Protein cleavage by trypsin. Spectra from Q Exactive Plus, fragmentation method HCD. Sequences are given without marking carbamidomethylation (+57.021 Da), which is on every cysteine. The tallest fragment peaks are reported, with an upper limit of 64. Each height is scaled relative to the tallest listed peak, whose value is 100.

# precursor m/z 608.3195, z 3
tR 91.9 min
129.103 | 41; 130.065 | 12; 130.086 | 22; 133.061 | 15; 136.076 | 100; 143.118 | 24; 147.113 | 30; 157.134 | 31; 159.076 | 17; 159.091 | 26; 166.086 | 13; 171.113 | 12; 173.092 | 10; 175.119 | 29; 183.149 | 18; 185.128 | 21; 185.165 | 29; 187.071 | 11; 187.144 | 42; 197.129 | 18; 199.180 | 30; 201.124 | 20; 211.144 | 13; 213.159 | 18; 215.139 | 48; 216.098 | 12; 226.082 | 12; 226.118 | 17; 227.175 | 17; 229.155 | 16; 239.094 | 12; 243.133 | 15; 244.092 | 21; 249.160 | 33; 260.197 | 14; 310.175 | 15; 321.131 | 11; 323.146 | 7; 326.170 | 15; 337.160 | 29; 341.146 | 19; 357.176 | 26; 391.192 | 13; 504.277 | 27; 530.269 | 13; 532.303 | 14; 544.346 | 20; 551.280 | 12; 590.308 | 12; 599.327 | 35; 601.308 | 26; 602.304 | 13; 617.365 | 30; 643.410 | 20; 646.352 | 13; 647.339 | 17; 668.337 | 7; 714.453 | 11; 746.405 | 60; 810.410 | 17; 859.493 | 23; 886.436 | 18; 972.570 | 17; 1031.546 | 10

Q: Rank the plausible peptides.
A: EITYATLSDDAVNGLIK (secure)

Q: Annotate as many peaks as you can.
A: 129.10 y(1)-H2O | 130.09 y(1)-NH3 | 136.08 imm(Y) | 147.11 y(1) | 187.14 y(3)++ | 215.14 a(2) | 243.13 b(2) | 260.20 y(2) | 326.17 b(3)-H2O | 544.35 y(5) | 643.41 y(6) | 714.45 y(7) | 1031.55 y(10)